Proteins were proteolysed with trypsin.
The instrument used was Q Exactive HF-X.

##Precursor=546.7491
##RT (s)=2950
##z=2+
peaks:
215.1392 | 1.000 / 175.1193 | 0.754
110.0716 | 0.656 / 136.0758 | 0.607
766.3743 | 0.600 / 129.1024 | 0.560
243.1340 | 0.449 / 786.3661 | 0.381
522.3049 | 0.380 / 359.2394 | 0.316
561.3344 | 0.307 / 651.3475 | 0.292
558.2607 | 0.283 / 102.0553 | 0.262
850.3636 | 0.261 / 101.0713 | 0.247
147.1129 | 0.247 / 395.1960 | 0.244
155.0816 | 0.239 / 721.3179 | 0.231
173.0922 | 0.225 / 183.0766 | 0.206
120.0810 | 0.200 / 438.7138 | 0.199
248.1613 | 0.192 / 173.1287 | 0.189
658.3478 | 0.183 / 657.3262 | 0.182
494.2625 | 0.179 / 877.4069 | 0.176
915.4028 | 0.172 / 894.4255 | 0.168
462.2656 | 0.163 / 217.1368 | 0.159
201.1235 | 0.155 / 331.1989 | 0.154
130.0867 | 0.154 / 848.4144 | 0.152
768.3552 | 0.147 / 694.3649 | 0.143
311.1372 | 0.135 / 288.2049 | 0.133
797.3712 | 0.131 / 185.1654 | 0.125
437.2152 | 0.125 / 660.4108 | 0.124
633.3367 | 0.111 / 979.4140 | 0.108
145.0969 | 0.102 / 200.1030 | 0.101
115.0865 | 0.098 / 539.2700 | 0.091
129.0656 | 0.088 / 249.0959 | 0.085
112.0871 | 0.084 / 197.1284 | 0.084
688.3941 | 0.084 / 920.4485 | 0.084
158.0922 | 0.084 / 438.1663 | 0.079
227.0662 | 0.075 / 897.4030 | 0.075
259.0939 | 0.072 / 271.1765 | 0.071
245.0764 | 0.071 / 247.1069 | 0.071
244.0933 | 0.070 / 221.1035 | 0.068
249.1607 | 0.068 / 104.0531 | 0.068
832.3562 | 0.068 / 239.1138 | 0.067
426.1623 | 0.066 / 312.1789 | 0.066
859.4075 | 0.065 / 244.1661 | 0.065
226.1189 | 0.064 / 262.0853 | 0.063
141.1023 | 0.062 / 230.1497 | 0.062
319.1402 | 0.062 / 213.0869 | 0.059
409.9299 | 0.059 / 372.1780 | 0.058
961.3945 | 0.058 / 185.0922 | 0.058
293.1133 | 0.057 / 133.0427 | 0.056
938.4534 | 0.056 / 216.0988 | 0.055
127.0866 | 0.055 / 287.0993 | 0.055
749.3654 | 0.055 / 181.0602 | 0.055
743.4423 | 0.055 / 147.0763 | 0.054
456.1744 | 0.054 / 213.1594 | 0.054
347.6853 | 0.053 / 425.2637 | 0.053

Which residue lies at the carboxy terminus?
K (lysine).

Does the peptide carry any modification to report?
Yes. Modification entry: oxidation on M6.

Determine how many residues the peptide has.
Number of residues: 8.

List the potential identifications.
LEEYYM(ox)TK
Assignment confidence: 99%
Lower-ranked matches: nothing close

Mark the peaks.
immonium E 102.0553
immonium M 104.0531
y1-H2O 129.1024
y1-NH3 130.0867
immonium Y 136.0758
y1 147.1129
a2 215.1392
y2-H2O 230.1497
b2 243.1340
y2 248.1613
y3-CH4SO 331.1989
b3 372.1780
y3 395.1960
internal-EYY-H2O 438.1663
internal-EYY 456.1744
y4-CH4SO 494.2625
y4 558.2607
y5-CH4SO 657.3262
y5 721.3179
y6-CH4SO 786.3661
y6-H2O 832.3562
y6 850.3636
y7-H2O 961.3945
y7 979.4140

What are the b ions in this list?
b2 and b3.

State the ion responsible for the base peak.
m/z: 215.1392 | Ion: a2 | Description: the first 2 residues (LE), charge 1+, minus CO

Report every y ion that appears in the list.
y1, y2, y3, y4, y5, y6 and y7.

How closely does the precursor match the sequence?
Since the calculated m/z is 546.7495, the error works out to -0.8 ppm.